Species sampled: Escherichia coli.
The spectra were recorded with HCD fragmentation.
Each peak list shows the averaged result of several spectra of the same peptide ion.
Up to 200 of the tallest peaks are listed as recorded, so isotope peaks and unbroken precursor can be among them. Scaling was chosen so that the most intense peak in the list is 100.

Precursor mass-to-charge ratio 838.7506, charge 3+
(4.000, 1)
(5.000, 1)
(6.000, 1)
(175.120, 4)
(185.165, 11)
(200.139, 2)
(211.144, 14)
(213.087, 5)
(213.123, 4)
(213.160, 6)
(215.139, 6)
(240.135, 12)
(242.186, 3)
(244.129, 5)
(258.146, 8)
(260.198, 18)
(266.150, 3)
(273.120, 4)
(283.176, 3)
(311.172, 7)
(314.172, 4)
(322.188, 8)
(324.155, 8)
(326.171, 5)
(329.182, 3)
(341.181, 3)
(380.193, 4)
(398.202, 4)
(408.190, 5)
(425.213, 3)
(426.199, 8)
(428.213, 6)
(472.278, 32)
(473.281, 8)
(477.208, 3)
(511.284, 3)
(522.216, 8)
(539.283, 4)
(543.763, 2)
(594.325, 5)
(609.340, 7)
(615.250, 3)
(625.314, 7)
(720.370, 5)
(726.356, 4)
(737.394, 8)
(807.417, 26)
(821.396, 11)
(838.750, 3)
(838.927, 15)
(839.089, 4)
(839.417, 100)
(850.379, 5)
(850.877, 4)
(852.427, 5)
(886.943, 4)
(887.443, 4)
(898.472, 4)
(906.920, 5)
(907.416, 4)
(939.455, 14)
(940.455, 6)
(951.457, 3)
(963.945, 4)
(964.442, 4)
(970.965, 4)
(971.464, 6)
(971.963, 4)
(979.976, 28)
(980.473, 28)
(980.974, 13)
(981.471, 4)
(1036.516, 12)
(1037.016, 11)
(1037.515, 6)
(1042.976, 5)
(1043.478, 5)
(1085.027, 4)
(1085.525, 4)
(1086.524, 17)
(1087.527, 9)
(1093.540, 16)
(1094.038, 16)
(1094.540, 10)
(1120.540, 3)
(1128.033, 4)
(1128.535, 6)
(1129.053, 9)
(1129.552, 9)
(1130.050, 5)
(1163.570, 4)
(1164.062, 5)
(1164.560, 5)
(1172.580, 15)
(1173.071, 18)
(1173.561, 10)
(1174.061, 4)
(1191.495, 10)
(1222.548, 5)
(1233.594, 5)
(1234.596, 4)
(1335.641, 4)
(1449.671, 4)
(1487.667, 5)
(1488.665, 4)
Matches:
  GLSANLGERPANTFFSDQHPDLK: 99%
PTMs: none
Calculated monoisotopic mass: 2513.2299 Da
Bonds covered: 16 of 22
Order not shown by the fragments: G1-L2, P10-T13, P20-D21, L22-K23
Interpreted peaks: y4 (472.278), y17²⁺ M+1 (980.473), y17²⁺ (979.976), y21²⁺ M+1 (1173.071), y2 (260.198), y9 (1086.524), y19²⁺ M+1 (1094.038), y19²⁺ (1093.540), y21²⁺ (1172.580), y8 (939.455), y17²⁺ M+2 (980.974), b3-H2O (240.135), y18²⁺ (1036.516), y18²⁺ M+1 (1037.016), y21²⁺ M+2 (1173.561), y19²⁺ M+2 (1094.540), y20²⁺ M+1 (1129.552), y20²⁺ (1129.053), y9 M+1 (1087.527), b3 (258.146), y4 M+1 (473.281), b5-NH3 (426.199), y6 (737.394), y5 (609.340), b4-H2O (311.172), y8 M+1 (940.455), y18²⁺ M+2 (1037.515), y17-NH3²⁺ (971.464), b21²⁺ M+1 (1128.535), int PDL (326.171), y20²⁺ M+2 (1130.050), int PD (213.087), y7 (852.427), y10 (1233.594), y6-NH3 (720.370), b12-NH3 M+1 (1164.560), int SAN (273.120), b9 (898.472), b6-NH3 (539.283), b21²⁺ (1128.033), y19-NH3²⁺ M+1 (1085.525), y10 M+1 (1234.596), y21²⁺ M+3 (1174.061), y17²⁺ M+3 (981.471), y17-H2O²⁺ (970.965), y17-NH3²⁺ M+1 (971.963), y19-NH3²⁺ (1085.027), y15²⁺ (886.943), precursor³⁺ M+1 (839.089), y15²⁺ M+1 (887.443), b12-NH3 (1163.570), y20-NH3²⁺ (1120.540), precursor³⁺ (838.750), b5-H2O (425.213), y16²⁺ (951.457), b4 (329.182), y2-H2O (242.186), y9²⁺ (543.763)